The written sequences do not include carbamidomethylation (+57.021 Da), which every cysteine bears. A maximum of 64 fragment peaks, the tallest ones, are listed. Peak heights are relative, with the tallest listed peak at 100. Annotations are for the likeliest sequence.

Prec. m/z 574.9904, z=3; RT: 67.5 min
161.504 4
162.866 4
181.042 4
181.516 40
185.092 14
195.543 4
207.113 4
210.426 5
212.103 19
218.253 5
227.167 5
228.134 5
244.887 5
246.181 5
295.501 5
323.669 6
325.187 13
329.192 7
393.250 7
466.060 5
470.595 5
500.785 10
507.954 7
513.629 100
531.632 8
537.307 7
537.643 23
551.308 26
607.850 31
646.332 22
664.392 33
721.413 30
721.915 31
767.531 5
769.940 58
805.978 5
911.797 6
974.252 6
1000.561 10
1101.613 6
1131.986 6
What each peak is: {"y2 +VK": 246.181, "y8": 1000.561, "y8²⁺": 500.785, "y9 +T": 1101.613, "y9²⁺": 551.308, "y10²⁺ +I": 607.850, "y11²⁺ +L": 664.392, "y12²⁺ +N": 721.413, "y13²⁺ +P": 769.940, "y13³⁺": 513.629, "y14³⁺ +A": 537.307, "b2 +[Acetyl]-AA": 185.092, "internal PNL": 325.187, "y12²⁺ M+1": 721.915}
Sequence: [Acetyl]-AAPNLITPLRDICVK
Confidence in the match: 0.99
Could also be: none
PTMs: acetylation on the N-terminus
Monoisotopic mass: 1721.9498 Da
Matched intensity: 62%
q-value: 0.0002

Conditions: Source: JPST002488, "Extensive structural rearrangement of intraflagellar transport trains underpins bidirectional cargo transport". The sample material stems from Chlamydomonas reinhardtii. Sample conditions: strain: CC-4422 (dhc1b-3, mt+); genotype: dhc1b-3 temperature-sensitive dynein-2 heavy chain mutant; material: cilia; treatment: 34 °C for 10 hours, in situ DSSO cross-linking; medium: Tris-acetate-phosphate (TAP); extract: DSSO cross-linked peptides, size exclusion chromatography fraction; fraction: SEC C4. The digestion used trypsin. Instrument of acquisition: Orbitrap Eclipse.